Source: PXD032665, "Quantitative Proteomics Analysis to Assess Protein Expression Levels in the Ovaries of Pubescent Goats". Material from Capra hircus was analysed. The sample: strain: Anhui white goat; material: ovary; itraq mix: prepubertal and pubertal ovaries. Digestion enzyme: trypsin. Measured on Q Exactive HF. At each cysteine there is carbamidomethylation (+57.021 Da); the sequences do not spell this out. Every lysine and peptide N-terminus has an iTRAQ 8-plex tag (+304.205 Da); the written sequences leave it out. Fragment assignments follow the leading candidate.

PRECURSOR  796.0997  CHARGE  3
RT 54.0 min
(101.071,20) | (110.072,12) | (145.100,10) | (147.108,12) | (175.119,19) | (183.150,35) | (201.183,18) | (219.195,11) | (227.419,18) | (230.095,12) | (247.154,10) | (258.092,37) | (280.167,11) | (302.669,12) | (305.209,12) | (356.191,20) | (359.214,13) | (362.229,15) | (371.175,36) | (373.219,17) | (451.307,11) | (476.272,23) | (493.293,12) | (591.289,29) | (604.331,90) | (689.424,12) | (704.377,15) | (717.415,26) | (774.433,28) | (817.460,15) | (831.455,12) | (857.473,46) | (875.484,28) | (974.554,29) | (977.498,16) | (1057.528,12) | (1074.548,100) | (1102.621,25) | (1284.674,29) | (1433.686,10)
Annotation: 175.119 y1+, 373.219 y3+, 591.289 y5+, 704.377 y6+, 817.460 y7+, 977.498 y8+, 1074.548 y9+, 1284.674 y11+, 362.229 b1+, 476.272 b2+, 604.331 b3+, 717.415 b4+, 774.433 b5+, 875.484 b6+, 974.554 b7+, 1102.621 b8+, 356.191 y3-NH3+, 1057.528 y9-NH3+, 857.473 b6-H2O+, 689.424 a4+, 230.095 int(PC-CO), 258.092 int(PC), 371.175 int(IPC), 101.071 Q immonium, 305.209 cleaved tag
ID: GNQIGTVQPIPCLLSMPTR
Probability: 0.99
PTMs: only the fixed ones | Calculated mass: 2385.2815 Da | Matched intensity: 77% | Backbone bonds with an ion: 15 of 18 | Organism: Capra hircus